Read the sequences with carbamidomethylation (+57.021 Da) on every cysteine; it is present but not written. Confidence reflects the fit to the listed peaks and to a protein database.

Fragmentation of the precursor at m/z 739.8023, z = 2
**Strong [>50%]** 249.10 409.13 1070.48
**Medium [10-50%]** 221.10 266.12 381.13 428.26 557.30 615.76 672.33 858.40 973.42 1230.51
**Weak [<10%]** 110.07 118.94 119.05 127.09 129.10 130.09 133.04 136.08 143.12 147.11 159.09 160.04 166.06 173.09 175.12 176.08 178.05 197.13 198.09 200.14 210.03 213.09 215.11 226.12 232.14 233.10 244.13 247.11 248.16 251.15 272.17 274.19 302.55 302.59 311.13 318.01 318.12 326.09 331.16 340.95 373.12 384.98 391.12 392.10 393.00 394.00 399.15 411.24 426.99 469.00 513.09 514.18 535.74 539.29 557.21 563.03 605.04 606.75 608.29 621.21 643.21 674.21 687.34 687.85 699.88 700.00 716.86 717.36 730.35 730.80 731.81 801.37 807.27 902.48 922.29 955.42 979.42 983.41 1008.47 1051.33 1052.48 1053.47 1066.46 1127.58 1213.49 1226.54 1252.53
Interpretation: (pyro)-QHCPDGEDEPVGR, firm, 99%
Mods: cyclisation to pyroglutamate on the N-terminus; Monoisotopic mass: 1477.5892 Da; Error: +0.6 ppm; Neutral mass: 1477.590 Da
Interpreted peaks: immonium H 110.07, immonium C(cam) 133.04, y1 175.12, internal PV 197.13, internal PD 213.09, y2-NH3 215.11, a2 221.10, y2 232.14, b2 249.10, internal CPD 373.12, a3 381.13, b3-H2O 391.12, b3-NH3 392.10, internal PDGE 399.15, b3 409.13, y4-NH3 411.24, y4 428.26, internal PDGED 514.18, y10^2 535.74, y5-H2O 539.29, y5 557.30, y11-H2O^2 606.75, y11^2 615.76, b5 621.21, y6 672.33, p-H2O^2 730.80, y7 801.37, b7 807.27, y8 858.40, b8 922.29, y9 973.42, b9 1051.33, y10 1070.48, y11 1230.51

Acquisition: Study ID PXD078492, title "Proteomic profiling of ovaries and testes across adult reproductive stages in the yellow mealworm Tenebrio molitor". The sample was prepared from Tenebrio molitor. The sample: material: ovary; time: 1 days post-eclosion. Digestion enzyme: trypsin. Spectra were recorded on Q Exactive HF using HCD fragmentation.